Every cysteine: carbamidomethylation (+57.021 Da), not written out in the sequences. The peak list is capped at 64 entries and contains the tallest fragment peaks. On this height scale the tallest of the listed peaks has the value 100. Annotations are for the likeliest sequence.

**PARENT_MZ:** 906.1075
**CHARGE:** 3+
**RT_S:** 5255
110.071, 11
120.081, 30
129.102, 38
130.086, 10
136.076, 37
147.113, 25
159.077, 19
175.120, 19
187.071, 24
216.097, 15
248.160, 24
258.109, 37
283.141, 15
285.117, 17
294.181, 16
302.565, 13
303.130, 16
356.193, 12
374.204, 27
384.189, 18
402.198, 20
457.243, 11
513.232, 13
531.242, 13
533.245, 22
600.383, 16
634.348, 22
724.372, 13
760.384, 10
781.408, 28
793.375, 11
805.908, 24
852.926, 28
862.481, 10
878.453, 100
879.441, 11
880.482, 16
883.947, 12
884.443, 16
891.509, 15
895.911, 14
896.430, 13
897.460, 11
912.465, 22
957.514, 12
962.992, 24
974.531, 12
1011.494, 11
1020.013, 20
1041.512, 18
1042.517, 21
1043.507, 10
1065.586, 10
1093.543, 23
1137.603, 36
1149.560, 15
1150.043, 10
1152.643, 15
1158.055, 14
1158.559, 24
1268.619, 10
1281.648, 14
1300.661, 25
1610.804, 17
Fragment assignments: 147.113 (y_1 +K), 248.160 (y_2 +T), 634.348 (y_6), 781.408 (y_7 +F), 880.482 (y_8 +V), 1065.586 (y_10 +GK), 1152.643 (y_11 +S), 1281.648 (y_12 +E), 1610.804 (y_15 +SNQ), 805.908 (y_15++), 883.947 (y_17++ +GV), 912.465 (y_18++ +G), 962.992 (y_19++ +T), 1020.013 (y_20++ +N), 1093.543 (y_21++ +F), 1158.055 (y_22++ +E), 159.077 (b_2 +TG), 303.130 (b_4 +SG), 402.198 (b_5 +V), 531.242 (b_6 +E), 129.102 (y_1-H2O), 130.086 (y_1-NH3), 862.481 (y_8-H2O), 1011.494 (y_20-NH3++), 1149.560 (y_22-NH3++), 285.117 (b_4-H2O), 384.189 (b_5-H2O), 513.232 (b_6-H2O), 374.204 (a_5), 216.097 (internal-NT), 258.109 (internal-QE), 120.081 (imm(F)), 884.443 (y_17++ 13C), 1158.559 (y_22++ 13C)
Best candidate: TGSGVEFNTGGVSNQESGKVFGSLETK, high
Mods: none; Monoisotopic mass: 2715.2988 Da; Mass error: +0.7 ppm; Share of listed intensity explained: 53%; Bond coverage: 17 of 26; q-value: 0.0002; Species: Tenebrio molitor; Stretches of unproven order: T1-G2, S3-G4, G11-V12, S13-Q15, G18-K19, G22-E25

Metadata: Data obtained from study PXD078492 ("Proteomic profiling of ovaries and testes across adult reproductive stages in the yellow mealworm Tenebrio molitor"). Sample organism: Tenebrio molitor. Experimental condition: material: ovary; time: 1 days post-eclosion. The protease used was trypsin. Tandem mass spectra were obtained on Q Exactive HF by means of HCD fragmentation.